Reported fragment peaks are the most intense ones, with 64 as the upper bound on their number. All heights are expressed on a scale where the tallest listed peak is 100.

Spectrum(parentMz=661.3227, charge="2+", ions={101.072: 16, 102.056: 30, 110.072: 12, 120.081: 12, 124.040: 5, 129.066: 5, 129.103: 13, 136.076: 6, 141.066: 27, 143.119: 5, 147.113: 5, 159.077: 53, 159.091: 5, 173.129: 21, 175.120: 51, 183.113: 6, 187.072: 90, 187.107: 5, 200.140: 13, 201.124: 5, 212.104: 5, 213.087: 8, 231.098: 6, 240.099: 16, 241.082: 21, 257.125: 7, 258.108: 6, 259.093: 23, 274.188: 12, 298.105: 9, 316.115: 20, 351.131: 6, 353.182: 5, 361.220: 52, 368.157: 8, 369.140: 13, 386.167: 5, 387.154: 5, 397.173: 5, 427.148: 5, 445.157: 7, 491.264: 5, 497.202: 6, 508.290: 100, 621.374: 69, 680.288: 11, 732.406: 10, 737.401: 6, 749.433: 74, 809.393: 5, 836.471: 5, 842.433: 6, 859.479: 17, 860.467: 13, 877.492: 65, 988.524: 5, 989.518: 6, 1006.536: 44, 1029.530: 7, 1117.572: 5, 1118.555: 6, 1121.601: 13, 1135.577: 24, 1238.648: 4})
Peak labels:
175.120: y1
274.188: y2
361.220: y3
508.290: y4
621.374: y5
749.433: y6
877.492: y7
1006.536: y8
1135.577: y9
187.072: b2
316.115: b3
445.157: b4
491.264: y4-NH3
732.406: y6-NH3
859.479: y7-H2O
860.467: y7-NH3
988.524: y8-H2O
1117.572: y9-H2O
1118.555: y9-NH3
298.105: b3-H2O
427.148: b4-H2O
159.077: a2
187.107: internal SV
231.098: internal EE-CO
240.099: internal EQ-H2O
241.082: internal EE-H2O
257.125: internal QQ
258.108: internal EQ
259.093: internal EE
368.157: internal EQQ-H2O
369.140: internal EEQ-H2O
386.167: internal EQQ
387.154: internal EEQ
101.072: Q immonium
102.056: E immonium
120.081: F immonium
Sequence: GEEEQQIFSVR [almost certain]
PTMs: none; Calculated mass: 1320.6310 Da; Mass error: -0.1 ppm; Explained intensity: 80%; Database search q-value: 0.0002; Source protein: YbjN domain-containing protein (SRIMR7_20745, A0ABY3Z388); Protein positions: 67-77; Taxon: Streptomyces rimosus; Observed mass: 1320.631 Da

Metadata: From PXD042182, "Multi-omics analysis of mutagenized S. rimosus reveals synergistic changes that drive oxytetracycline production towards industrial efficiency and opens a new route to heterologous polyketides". Origin (species): Streptomyces rimosus subsp. rimosus. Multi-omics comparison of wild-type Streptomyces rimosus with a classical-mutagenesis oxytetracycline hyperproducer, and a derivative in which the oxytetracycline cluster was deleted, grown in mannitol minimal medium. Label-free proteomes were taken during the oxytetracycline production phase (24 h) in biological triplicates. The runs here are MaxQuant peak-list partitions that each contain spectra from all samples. Experimental condition: material: cells. Proteolytic enzyme: trypsin. Source instrument: Q Exactive HF. Where isotope peaks gave a fragment's charge, it was converted to its singly charged m/z.